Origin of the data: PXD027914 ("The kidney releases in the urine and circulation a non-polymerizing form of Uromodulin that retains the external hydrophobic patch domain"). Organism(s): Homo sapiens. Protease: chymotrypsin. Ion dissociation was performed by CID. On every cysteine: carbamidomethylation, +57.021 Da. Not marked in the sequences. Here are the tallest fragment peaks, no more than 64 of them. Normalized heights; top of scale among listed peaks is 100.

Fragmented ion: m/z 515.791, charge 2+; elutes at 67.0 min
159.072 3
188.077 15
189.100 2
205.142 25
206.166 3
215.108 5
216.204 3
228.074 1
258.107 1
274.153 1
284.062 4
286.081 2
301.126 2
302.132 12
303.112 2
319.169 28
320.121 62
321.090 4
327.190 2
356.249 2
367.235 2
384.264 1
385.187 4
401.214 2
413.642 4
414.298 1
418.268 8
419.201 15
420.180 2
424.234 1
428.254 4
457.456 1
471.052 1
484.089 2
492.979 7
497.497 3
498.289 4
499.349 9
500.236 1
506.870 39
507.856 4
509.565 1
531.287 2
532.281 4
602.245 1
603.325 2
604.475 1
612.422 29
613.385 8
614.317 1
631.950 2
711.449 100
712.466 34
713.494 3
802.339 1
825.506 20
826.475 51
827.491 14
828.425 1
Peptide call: ARVTALVN[Deamidated]W, probability 98%
Elemental formula: C47H75N13O13; Calculated mass: 1029.5607 Da; Bond coverage: 5 of 8; Organism: Bos taurus; Order taken from the database: A1-T4
Marked peaks: b(7) (711.449); y(2) (320.121); b(8) (826.475); y(3) (419.201); b(8) iso1 (827.491); b(4) (428.254); y(4) (532.281); y(5) (603.325)